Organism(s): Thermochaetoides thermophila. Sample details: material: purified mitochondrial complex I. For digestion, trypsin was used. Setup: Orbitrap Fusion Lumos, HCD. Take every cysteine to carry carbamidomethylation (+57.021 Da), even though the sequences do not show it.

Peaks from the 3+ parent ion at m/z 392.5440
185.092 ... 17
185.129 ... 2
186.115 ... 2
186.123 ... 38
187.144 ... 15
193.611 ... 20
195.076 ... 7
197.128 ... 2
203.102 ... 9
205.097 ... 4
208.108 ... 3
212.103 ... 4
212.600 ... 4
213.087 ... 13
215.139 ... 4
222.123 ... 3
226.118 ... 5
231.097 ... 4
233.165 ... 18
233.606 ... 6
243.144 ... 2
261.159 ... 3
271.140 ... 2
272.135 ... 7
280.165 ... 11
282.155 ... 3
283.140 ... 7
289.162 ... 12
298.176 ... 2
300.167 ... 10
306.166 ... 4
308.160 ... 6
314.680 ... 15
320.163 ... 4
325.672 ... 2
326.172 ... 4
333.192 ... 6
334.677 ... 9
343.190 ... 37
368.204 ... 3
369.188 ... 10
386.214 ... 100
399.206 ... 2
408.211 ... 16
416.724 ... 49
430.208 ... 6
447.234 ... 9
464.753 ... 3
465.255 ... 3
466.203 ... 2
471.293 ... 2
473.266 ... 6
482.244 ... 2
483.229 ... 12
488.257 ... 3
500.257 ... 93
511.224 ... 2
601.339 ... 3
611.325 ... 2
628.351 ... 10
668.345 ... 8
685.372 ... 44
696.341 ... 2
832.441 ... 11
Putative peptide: ETLFGKNPNR
Probability: 0.99
Mods: none
Chemical formula: C51H82N16O16
Calculated mass: 1174.6095 Da
Error: +0.6 ppm
Intensity explained: 85%
Backbone bonds with an ion: 7 of 9
Precursor neutral mass: 1174.610 Da
Annotation: GK internal (186.12); TL-CO internal (187.14); y(3)++ (193.61); TL-H2O internal (197.13); a(2)+ (203.10); FG internal (205.10); NP internal (212.10); b(2)-H2O+ (213.09); TL internal (215.14); b(2)+ (231.10); LF-CO internal (233.17); KN internal (243.14); LF internal (261.16); y(2)-NH3+ (272.14); y(2)+ (289.16); GKN internal (300.17); y(5)-NH3++ (306.17); y(5)++ (314.68); b(3)-H2O+ (326.17); FGK internal (333.19); y(6)-NH3++ (334.68); y(6)++ (343.19); y(3)-H2O+ (368.20); y(3)-NH3+ (369.19); y(3)+ (386.21); y(7)-NH3++ (408.21); y(7)++ (416.72); FGKN internal (447.23); y(8)-NH3++ (464.75); y(8)-NH3++ 13C (465.26); y(8)++ (473.27); y(4)-H2O+ (482.24); y(4)-NH3+ (483.23); y(4)+ (500.26); y(5)-NH3+ (611.33); y(5)+ (628.35); y(6)-NH3+ (668.35); y(6)+ (685.37); y(7)+ (832.44)